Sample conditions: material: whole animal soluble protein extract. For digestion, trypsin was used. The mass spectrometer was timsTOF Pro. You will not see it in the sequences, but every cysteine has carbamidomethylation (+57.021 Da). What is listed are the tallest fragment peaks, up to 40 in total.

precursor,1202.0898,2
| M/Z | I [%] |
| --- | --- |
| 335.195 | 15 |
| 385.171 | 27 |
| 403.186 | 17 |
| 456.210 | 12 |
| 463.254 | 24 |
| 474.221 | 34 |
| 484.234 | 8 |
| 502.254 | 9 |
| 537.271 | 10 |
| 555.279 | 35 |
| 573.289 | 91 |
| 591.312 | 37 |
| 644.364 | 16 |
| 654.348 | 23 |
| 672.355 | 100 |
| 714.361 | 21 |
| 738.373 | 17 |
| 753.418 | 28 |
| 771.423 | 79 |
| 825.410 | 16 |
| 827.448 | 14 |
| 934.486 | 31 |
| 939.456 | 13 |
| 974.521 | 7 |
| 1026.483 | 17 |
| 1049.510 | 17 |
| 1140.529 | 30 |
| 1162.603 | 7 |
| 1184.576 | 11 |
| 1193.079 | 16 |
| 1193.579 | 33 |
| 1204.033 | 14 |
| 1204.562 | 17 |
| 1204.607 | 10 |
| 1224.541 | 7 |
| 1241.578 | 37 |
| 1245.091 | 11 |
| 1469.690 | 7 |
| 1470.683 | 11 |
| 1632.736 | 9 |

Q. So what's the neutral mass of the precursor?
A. First m/z − 1.00728, then × 2: 2402.165 Da.

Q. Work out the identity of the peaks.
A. 335.195 (y3 +TSK); 463.254 (y4 +Q); 591.312 (y5 +Q); 738.373 (y6 +F); 825.410 (y7 +S); 939.456 (y8 +N); 1026.483 (y9 +S); 1140.529 (y10 +N); 1241.578 (y11 +T); 1469.690 (y13 +DI); 1632.736 (y14 +Y); 403.186 (b4); 474.221 (b5 +A); 573.289 (b6 +V); 672.355 (b7 +V); 771.423 (b8 +V); 934.486 (b9 +Y); 1049.510 (b10 +D); 1162.603 (b11 +I); 1224.541 (y11-NH3); 385.171 (b4-H2O); 456.210 (b5-H2O); 555.279 (b6-H2O); 654.348 (b7-H2O); 753.418 (b8-H2O); 644.364 (a7); 1193.079 (parent-H2O^2+); 1193.579 (parent-NH3^2+); 1470.683 (y13 isotope)

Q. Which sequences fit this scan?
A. DSTVAVVVYDITNSNSFQQTSK
Estimated confidence: 0.99

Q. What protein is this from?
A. Uncharacterized protein (EDS130_LOCUS18352, A0A814LRC0, Adineta ricciae), residues 84 to 105 (shared; other genes: 1).

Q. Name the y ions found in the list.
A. y3, y4, y5, y6, y7, y8, y9, y10, y11, y13 and y14.

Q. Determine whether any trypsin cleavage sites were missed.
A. Zero.

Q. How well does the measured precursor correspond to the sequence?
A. The theoretical value, m/z 1202.0874, yields a relative error of +2.0 ppm.